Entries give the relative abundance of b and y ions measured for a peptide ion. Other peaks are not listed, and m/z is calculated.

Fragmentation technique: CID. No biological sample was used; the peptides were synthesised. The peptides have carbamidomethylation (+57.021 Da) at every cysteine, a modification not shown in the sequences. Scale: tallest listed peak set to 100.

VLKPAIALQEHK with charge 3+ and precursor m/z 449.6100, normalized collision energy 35
147.113; 3.0 (y1)
213.160; 12.0 (b2)
271.140; 2.0 (y4(2+))
284.172; 6.0 (y2)
311.718; 3.0 (b6(2+))
327.682; 15.0 (y5(2+))
341.255; 1.0 (b3)
347.237; 8.0 (b7(2+))
363.201; 19.0 (y6(2+))
403.779; 5.0 (b8(2+))
413.214; 7.0 (y3)
419.743; 4.0 (y7(2+))
438.307; 5.0 (b4)
467.808; 1.0 (b9(2+))
503.788; 60.0 (y9(2+))
509.345; 7.0 (b5)
541.273; 22.0 (y4)
567.835; 100.0 (y10(2+))
600.859; 15.0 (b11(2+))
622.429; 12.0 (b6)
624.377; 24.0 (y11(2+))
654.357; 20.0 (y5)
693.466; 23.0 (b7)
725.394; 16.0 (y6)
806.550; 3.0 (b8)
838.478; 3.0 (y7)
909.515; 1.0 (y8)
1006.568; 4.0 (y9)

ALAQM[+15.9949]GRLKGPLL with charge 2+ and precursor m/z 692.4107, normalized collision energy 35
342.239; 14.3 (y3)
399.260; 35.7 (y4)
527.355; 28.6 (y5)
564.832; 21.4 (y10(2+))
600.350; 50.0 (y11(2+))
626.863; 64.3 (b12(2+))
640.439; 7.1 (y6)
656.892; 14.3 (y12(2+))
744.382; 14.3 (b7)
853.562; 28.6 (y8)
857.466; 21.4 (b8)
985.561; 100.0 (b9)
1000.597; 14.3 (y9)
1042.583; 28.6 (b10)

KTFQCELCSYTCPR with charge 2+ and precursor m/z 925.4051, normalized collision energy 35
272.172; 7.0 (y2)
377.218; 4.0 (b3)
432.202; 16.0 (y3)
454.221; 2.0 (b7(2+))
472.192; 1.0 (y7(2+))
505.277; 5.0 (b4)
528.734; 1.0 (y8(2+))
533.250; 19.0 (y4)
534.236; 3.0 (b8(2+))
593.255; 2.0 (y9(2+))
665.308; 7.0 (b5)
673.270; 6.0 (y10(2+))
696.313; 20.0 (y5)
709.808; 2.0 (b11(2+))
737.300; 7.0 (y11(2+))
783.345; 41.0 (y6)
794.350; 17.0 (b6)
810.834; 26.0 (y12(2+))
838.349; 3.0 (b13(2+))
861.358; 47.0 (y13(2+))
907.434; 100.0 (b7)
943.376; 63.0 (y7)
1056.460; 49.0 (y8)
1067.465; 11.0 (b8)
1154.497; 4.0 (b9)
1185.503; 32.0 (y9)
1317.560; 8.0 (b10)
1345.533; 53.0 (y10)
1418.608; 9.0 (b11)
1473.592; 19.0 (y11)
1578.639; 9.0 (b12)
1620.660; 19.0 (y12)
1675.691; 2.0 (b13)
1721.708; 9.0 (y13)

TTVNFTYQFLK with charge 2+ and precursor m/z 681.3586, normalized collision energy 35
203.103; 6.0 (b2)
260.197; 11.0 (y2)
302.171; 3.0 (b3)
407.265; 38.0 (y3)
416.214; 12.0 (b4)
473.755; 1.0 (y7(2+))
530.777; 4.0 (y8(2+))
535.324; 27.0 (y4)
563.282; 22.0 (b5)
580.311; 64.0 (y9(2+))
630.835; 5.0 (y10(2+))
664.330; 14.0 (b6)
698.387; 45.0 (y5)
799.435; 94.0 (y6)
827.393; 3.0 (b7)
946.503; 57.0 (y7)
955.452; 9.0 (b8)
1060.546; 100.0 (y8)
1102.520; 4.0 (b9)
1159.615; 49.0 (y9)
1215.604; 14.0 (b10)

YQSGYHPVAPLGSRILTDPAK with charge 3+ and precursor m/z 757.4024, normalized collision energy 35
292.129; 3.0 (b2)
315.203; 22.0 (y3)
634.372; 3.0 (y12(2+))
669.891; 3.0 (y13(2+))
679.330; 1.0 (b13(2+))
719.425; 2.0 (y14(2+))
736.305; 12.0 (b6)
767.951; 11.0 (y15(2+))
833.358; 4.0 (b7)
836.481; 9.0 (y16(2+))
870.465; 1.0 (b16(2+))
932.426; 2.0 (b8)
946.523; 6.0 (y18(2+))
978.502; 100.0 (b18(2+))
990.039; 25.0 (y19(2+))
1003.463; 2.0 (b9)
1062.547; 9.0 (b20(2+))

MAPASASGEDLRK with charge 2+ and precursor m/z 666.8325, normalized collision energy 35
300.138; 1.0 (b3)
416.298; 8.0 (y3)
481.749; 2.0 (y9(2+))
517.267; 2.0 (y10(2+))
529.244; 2.0 (b6)
531.325; 3.0 (y4)
565.794; 100.0 (y11(2+))
593.780; 1.0 (b12(2+))
601.312; 5.0 (y12(2+))
616.276; 1.0 (b7)
717.389; 6.0 (y6)
804.421; 10.0 (y7)
875.458; 6.0 (y8)
917.367; 3.0 (b10)
962.490; 7.0 (y9)
1033.527; 2.0 (y10)
1130.580; 5.0 (y11)
1186.552; 2.0 (b12)

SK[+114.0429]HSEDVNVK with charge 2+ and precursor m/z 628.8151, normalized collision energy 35
246.181; 5.0 (y2)
330.177; 26.0 (b2)
360.224; 10.0 (y3)
449.207; 23.0 (b7(2+))
459.293; 49.0 (y4)
464.230; 29.0 (y8(2+))
467.236; 14.0 (b3)
506.228; 14.0 (b8(2+))
554.268; 6.0 (b4)
555.762; 18.0 (b9(2+))
574.320; 19.0 (y5)
585.299; 11.0 (y9(2+))
683.311; 7.0 (b5)
703.362; 13.0 (y6)
790.394; 49.0 (y7)
798.338; 36.0 (b6)
897.406; 15.0 (b7)
927.453; 100.0 (y8)
1011.449; 10.0 (b8)
1110.517; 20.0 (b9)

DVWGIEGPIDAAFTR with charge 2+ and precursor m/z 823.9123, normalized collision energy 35
276.167; 3.0 (y2)
401.182; 4.0 (b3)
423.235; 11.0 (y3)
458.203; 33.0 (b4)
494.272; 8.0 (y4)
565.309; 7.0 (y5)
571.287; 32.0 (b5)
595.314; 2.0 (y11(2+))
623.825; 3.0 (y12(2+))
680.336; 9.0 (y6)
700.330; 39.0 (b6)
716.865; 75.0 (y13(2+))
757.352; 23.0 (b7)
766.399; 2.0 (y14(2+))
793.420; 4.0 (y7)
890.473; 43.0 (y8)
947.495; 100.0 (y9)
967.488; 6.0 (b9)
1076.537; 82.0 (y10)
1082.515; 4.0 (b10)
1153.552; 6.0 (b11)
1189.621; 10.0 (y11)
1224.589; 9.0 (b12)
1246.643; 19.0 (y12)
1371.658; 7.0 (b13)
1472.706; 3.0 (b14)

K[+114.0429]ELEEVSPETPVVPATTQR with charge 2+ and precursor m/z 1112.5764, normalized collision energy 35
372.188; 2.0 (b2)
404.225; 2.0 (y3)
485.272; 2.0 (b3)
505.273; 2.0 (y4)
576.310; 2.0 (y5)
614.314; 4.0 (b4)
673.363; 100.0 (y6)
743.357; 5.0 (b5)
772.431; 14.0 (y7)
805.923; 1.0 (y15(2+))
824.925; 1.0 (b14(2+))
842.425; 26.0 (b6)
910.967; 7.0 (b16(2+))
929.457; 36.0 (b7)
968.552; 49.0 (y9)
1069.600; 12.0 (y10)
1155.553; 7.0 (b9)
1198.643; 2.0 (y11)
1256.600; 28.0 (b10)
1295.695; 67.0 (y12)
1382.727; 52.0 (y13)
1452.722; 10.0 (b12)
1481.796; 10.0 (y14)
1551.790; 68.0 (b13)
1610.838; 6.0 (y15)
1719.880; 2.0 (b15)
1739.881; 4.0 (y16)
1820.928; 1.0 (b16)
1852.965; 3.0 (y17)

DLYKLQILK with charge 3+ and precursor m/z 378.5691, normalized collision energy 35
229.118; 100.0 (b2)
260.197; 7.7 (y2)
614.424; 15.4 (y5)

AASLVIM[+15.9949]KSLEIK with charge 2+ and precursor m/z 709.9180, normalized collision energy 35
230.114; 6.0 (b3)
260.197; 41.0 (y2)
343.198; 15.0 (b4)
359.229; 2.0 (y6(2+))
389.239; 14.0 (y3)
432.747; 2.0 (y7(2+))
442.266; 32.0 (b5)
459.260; 3.0 (b9(2+))
489.289; 6.0 (y8(2+))
502.324; 16.0 (y4)
515.802; 4.0 (b10(2+))
538.823; 11.0 (y9(2+))
555.350; 13.0 (b6)
580.323; 20.0 (b11(2+))
589.356; 57.0 (y5)
595.365; 43.0 (y10(2+))
636.865; 3.0 (b12(2+))
638.881; 64.0 (y11(2+))
674.399; 21.0 (y12(2+))
702.385; 11.0 (b7)
717.451; 18.0 (y6)
830.480; 12.0 (b8)
864.486; 56.0 (y7)
917.512; 12.0 (b9)
977.570; 100.0 (y8)
1030.597; 11.0 (b10)
1076.638; 36.0 (y9)
1159.639; 76.0 (b11)
1189.722; 3.0 (y10)
1272.723; 30.0 (b12)
1276.755; 4.0 (y11)

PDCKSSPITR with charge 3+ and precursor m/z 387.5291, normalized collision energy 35
175.119; 10.0 (y1)
213.087; 15.0 (b2)
243.655; 100.0 (y4(2+))
251.110; 3.0 (b4(2+))
276.167; 34.0 (y2)
287.171; 12.0 (y5(2+))
294.626; 10.0 (b5(2+))
330.687; 4.0 (y6(2+))
338.142; 20.0 (b6(2+))
373.118; 15.0 (b3)
394.735; 2.0 (y7(2+))
443.210; 3.0 (b8(2+))
474.750; 65.0 (y8(2+))
486.303; 81.0 (y4)
501.213; 23.0 (b4)
532.264; 75.0 (y9(2+))
573.336; 14.0 (y5)
588.245; 4.0 (b5)
660.367; 12.0 (y6)
675.277; 12.0 (b6)
788.462; 2.0 (y7)

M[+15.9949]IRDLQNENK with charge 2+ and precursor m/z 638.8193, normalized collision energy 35
261.127; 37.1 (b2)
373.196; 3.2 (y6(2+))
387.202; 1.6 (b6(2+))
390.198; 4.8 (y3)
417.228; 9.7 (b3)
444.224; 6.5 (b7(2+))
504.241; 21.0 (y4)
508.745; 11.3 (b8(2+))
532.255; 43.6 (b4)
565.302; 8.1 (y9(2+))
632.300; 8.1 (y5)
645.339; 8.1 (b5)
745.384; 45.2 (y6)
773.397; 62.9 (b6)
860.411; 11.3 (y7)
887.440; 35.5 (b7)
1016.483; 100.0 (b8)
1130.526; 29.0 (b9)